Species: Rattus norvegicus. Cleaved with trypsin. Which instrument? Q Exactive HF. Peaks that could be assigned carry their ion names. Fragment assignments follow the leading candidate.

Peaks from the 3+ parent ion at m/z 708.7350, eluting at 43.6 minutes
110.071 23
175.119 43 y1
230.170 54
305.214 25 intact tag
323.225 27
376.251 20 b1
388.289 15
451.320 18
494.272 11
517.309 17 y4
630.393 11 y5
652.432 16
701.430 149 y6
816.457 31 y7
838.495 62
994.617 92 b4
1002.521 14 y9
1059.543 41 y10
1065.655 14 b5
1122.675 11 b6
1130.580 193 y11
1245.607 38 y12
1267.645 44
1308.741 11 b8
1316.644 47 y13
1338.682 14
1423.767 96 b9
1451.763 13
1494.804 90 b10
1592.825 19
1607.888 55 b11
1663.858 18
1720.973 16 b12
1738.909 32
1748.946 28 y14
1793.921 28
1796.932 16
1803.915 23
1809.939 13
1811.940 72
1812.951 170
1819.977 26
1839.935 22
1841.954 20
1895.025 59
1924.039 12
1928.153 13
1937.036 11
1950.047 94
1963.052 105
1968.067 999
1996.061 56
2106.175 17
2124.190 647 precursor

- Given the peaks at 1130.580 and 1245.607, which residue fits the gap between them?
  The spacing of 115.027 matches aspartate (D), whose residue mass is 115.027.

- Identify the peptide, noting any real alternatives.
  (+304.21)-AK(+304.21)ADAGGEDAILQTR [99%]